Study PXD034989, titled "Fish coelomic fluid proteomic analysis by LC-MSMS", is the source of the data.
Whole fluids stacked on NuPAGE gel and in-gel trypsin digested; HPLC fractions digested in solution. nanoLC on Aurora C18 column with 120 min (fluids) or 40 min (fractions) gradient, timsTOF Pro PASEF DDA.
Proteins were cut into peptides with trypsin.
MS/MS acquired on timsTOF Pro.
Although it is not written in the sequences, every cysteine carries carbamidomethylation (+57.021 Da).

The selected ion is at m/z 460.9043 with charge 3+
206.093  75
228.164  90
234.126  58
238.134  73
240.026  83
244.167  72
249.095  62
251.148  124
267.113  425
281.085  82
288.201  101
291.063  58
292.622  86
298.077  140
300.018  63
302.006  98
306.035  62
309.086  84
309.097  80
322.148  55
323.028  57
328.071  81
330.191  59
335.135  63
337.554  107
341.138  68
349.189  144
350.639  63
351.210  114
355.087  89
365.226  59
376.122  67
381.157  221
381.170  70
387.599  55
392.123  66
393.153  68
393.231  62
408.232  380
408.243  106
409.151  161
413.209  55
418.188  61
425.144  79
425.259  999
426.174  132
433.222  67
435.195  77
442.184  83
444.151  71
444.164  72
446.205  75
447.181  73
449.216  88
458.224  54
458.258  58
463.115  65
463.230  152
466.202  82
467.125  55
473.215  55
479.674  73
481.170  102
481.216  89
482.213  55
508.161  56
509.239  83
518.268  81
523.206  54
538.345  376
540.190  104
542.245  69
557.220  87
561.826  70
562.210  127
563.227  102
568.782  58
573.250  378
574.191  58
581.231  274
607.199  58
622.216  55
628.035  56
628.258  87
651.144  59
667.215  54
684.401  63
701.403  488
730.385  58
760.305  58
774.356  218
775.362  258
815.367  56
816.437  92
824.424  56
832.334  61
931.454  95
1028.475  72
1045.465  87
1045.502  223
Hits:
1. VHVGGDDYIHLR, high, 99%
Molecular formula: C61H93N19O18; Calculated monoisotopic mass: 1379.6946 Da; Error: -2.6 ppm; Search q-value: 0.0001; Protein match: Cystatin-B (LOC113066288, A0A6P6MC71); Residues: 59-70; Precursor neutral mass: 1379.691 Da; Order not shown by the fragments: V1-V3, L11-R12
Ion assignments:
288.201,y2
425.259,y3
538.345,y4
701.403,y5
351.210,y5++
816.437,y6
931.454,y7
1045.502,y9
393.231,b4
408.232,y3-NH3
1028.475,y9-NH3
365.226,a4